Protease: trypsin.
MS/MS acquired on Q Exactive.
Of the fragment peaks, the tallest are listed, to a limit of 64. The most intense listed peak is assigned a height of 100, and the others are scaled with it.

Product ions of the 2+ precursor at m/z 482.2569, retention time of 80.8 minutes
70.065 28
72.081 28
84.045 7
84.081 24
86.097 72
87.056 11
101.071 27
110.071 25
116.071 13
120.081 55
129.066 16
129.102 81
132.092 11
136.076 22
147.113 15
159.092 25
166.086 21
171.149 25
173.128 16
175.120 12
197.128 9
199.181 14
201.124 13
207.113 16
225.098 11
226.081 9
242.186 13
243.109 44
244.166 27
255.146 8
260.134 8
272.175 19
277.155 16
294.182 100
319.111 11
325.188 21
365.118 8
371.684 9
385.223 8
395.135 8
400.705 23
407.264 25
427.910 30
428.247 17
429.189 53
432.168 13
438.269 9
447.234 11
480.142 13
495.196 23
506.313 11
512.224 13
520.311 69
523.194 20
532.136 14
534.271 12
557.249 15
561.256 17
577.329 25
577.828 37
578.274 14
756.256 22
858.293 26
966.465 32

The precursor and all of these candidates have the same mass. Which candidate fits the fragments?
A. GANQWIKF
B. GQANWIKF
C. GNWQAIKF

It's A: GANQWIKF. The matched b and y ions number 6 for A, 4 for B and 4 for C.

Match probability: 95%
What each peak is: 84.045 -> Imm-Q-NH3, 84.081 -> Imm-K-NH3, 86.097 -> Imm-L/I, 87.056 -> Imm-N, 101.071 -> a_2, 120.081 -> Imm-F, 129.066 -> b_2, 159.092 -> Imm-W, 166.086 -> y_1, 225.098 -> b_3-H2O, 226.081 -> b_3-NH3, 243.109 -> b_3, 277.155 -> y_2-NH3, 294.182 -> y_2, 407.264 -> y_3, 429.189 -> int(NQW), 557.249 -> b_5